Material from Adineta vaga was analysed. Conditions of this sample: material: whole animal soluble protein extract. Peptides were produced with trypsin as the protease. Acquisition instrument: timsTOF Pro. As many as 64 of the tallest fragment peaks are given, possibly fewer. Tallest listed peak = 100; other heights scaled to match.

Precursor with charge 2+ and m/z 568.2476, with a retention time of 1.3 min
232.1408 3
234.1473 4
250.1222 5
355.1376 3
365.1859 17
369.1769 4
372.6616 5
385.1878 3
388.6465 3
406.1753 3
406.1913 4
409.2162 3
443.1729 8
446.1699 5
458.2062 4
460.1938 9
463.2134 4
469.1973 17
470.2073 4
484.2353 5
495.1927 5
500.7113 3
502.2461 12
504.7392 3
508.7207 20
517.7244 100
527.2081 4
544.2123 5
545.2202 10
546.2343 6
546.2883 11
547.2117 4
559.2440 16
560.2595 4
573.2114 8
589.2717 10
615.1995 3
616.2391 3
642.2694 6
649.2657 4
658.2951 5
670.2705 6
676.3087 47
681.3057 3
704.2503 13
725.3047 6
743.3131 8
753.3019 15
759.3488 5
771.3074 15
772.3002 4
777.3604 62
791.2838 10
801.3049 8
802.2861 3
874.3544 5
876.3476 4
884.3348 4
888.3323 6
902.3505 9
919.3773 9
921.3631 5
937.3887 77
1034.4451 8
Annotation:
234.15 y2
365.19 y3
443.17 internal SSHM
446.17 internal PC(cam)TS
460.19 b4
469.20 y8^2
484.24 y4-H2O
495.19 b9^2
502.25 y4
508.72 y9-H2O^2
517.72 y9^2
547.21 b5
559.24 prec-H2O^2
589.27 y5
616.24 b6-H2O
658.30 y6-H2O
676.31 y6
743.31 a7
753.30 b7-H2O
759.35 y7-H2O
771.31 b7
777.36 y7
874.35 a8
884.33 b8-H2O
902.35 b8
919.38 y8-H2O
937.39 y8
1034.45 y9
Proposed peptide: TPC(cam)TSSHMSK - confident, 99%
Mods: carbamidomethylation on C3
Formula: C44H74N14O17S2
Theoretical neutral mass: 1134.4798 Da
Precursor error: +0.8 ppm
Intensity explained: 73%
Measured neutral mass: 1134.481 Da
Residues the ladder does not order: none